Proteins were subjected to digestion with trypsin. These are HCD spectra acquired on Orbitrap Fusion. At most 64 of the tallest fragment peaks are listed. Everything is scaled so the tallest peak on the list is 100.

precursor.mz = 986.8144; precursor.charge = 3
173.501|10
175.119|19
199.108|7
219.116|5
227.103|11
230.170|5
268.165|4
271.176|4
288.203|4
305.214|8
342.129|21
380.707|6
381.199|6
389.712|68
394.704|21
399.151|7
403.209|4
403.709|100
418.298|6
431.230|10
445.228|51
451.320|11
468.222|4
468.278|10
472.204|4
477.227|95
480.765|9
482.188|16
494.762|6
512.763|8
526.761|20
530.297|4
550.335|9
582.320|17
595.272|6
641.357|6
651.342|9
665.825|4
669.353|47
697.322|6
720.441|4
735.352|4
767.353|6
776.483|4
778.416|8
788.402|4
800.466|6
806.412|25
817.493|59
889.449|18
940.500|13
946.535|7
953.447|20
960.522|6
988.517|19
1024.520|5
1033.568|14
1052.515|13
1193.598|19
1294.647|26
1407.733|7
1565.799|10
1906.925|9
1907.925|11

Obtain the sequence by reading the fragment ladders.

Precursor m/z = 986.8144, charge = 3+, neutral mass = 2957.421 Da.

In the y series, reading runs from the C-terminus and begins at water plus a proton (19.018):
y1 175.119: +156.101 = R
y2 288.203: +113.084 = L/I
y4 550.335: +262.132 = a gap, perhaps V + Y
y6 720.441: +170.106 = a gap, perhaps A + V, or G + L/I
y7 817.493: +97.052 = P
y8 946.535: +129.042 = E
y9 1033.568: +87.033 = S
y10 1193.598: +160.030 = C(+57.02)
y11 1294.647: +101.049 = T
y12 1407.733: +113.086 = L/I
y14 1565.799: +158.066 = a gap, perhaps A + S, or G + T
y 1906.925: +341.126 = unidentified residues
Between the last y ion and the whole peptide (MH+): 1051.50 = unidentified residues

The b series goes from the N-terminus, and its starting value is a proton (1.007):
b1 468.278: +467.271 = Y with the terminal +304.21
b2 582.320: +114.042 = N
b3 669.353: +87.033 = S
b4 806.412: +137.059 = H
b5 953.447: +147.035 = M(+15.99)
b6 1052.515: +99.068 = V

The steps fix [+304.2071]-YNSHM[+15.9949]V(341.126 Da)(158.066 Da)LTC[+57.0215]SEP(170.106 Da)(262.132 Da)LR, where a mass stands for residues that they leave open. Leu and Ile weigh the same, so both are written L.

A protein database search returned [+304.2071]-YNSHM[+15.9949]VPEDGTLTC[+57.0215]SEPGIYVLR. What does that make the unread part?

The gap of 341.126 is PED, calculated 341.122.
The gap of 158.066 is GT, calculated 158.069.
The gap of 170.106 is GI, calculated 170.106.
The gap of 262.132 is YV, calculated 262.132.
Whole peptide: calculated 2957.422 Da, measured 2957.421.

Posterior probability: 0.99
Fragment matches:
175.12  y1
199.11  PE-CO internal
227.10  PE internal
268.17  PGI internal
271.18  y2-NH3
288.20  y2
305.21  cleaved tag
342.13  PED internal
394.70  b4-H2O++
399.15  PEDG internal
403.71  b4++
431.23  PGIY internal
468.22  b5-H2O++
468.28  b1
477.23  b5++
526.76  b6++
530.30  PGIYV internal
550.34  y4
582.32  b2
641.36  a3
651.34  b3-H2O
669.35  b3
697.32  b9++
720.44  y6
767.35  b11-H2O++
778.42  a4
788.40  b4-H2O
800.47  y7-NH3
806.41  b4
817.49  y7
889.45  b5-CH4SO
946.54  y8
953.45  b5
988.52  b6-CH4SO
1024.52  a6
1033.57  y9
1052.52  b6
1193.60  y10
1294.65  y11
1407.73  y12
1565.80  y14
1906.93  y17
1907.93  y17 isotope